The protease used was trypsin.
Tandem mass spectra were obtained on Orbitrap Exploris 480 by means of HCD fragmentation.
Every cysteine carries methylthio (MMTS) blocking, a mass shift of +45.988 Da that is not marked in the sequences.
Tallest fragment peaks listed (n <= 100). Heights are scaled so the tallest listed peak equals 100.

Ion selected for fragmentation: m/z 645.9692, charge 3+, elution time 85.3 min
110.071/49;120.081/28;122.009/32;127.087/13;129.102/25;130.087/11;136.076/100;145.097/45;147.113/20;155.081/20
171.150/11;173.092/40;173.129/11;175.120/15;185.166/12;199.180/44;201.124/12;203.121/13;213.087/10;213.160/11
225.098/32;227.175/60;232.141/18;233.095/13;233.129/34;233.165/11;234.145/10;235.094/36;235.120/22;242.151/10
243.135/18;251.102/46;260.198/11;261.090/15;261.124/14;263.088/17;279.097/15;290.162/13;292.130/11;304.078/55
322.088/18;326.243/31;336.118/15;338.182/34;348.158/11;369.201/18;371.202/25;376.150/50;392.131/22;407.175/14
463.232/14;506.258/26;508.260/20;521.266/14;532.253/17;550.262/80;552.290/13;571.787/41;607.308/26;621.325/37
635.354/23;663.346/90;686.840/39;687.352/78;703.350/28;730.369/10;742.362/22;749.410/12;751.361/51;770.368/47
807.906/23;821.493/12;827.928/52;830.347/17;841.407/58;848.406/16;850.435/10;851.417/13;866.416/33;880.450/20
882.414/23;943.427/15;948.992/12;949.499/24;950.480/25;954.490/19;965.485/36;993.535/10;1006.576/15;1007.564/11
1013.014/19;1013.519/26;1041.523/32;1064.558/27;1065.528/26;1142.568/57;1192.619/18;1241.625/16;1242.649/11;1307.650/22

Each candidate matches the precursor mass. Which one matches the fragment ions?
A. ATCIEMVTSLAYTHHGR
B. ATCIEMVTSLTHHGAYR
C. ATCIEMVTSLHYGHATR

ATCIEMVTSLAYTHHGR, labeled A. The number of matched b and y ions is 20 for A, 16 for B and 15 for C.

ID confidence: very strong, 99%
Assigned peaks:
y(1) +R	175.120
y(2) +G	232.141
y(3) +H	369.201
y(4) +H	506.258
y(5) +T	607.308
y(6) +Y	770.368
y(7) +A	841.407
y(8) +L	954.490
y(9) +S	1041.523
y(9) 2+	521.266
y(10) +T	1142.568
y(10) 2+	571.787
y(11) +V	1241.625
y(11) 2+	621.325
y(12) 2+ +M	686.840
y(13) 2+ +E	751.361
y(14) 2+ +I	807.906
y(15) 2+ +C	882.414
b(2) +AT	173.092
b(3) +C	322.088
y(13)-H2O 2+	742.362
b(2)-H2O	155.081
b(3)-H2O	304.078
a(2)	145.097
CIE internal	392.131
Imm-H	110.071
Imm-Y	136.076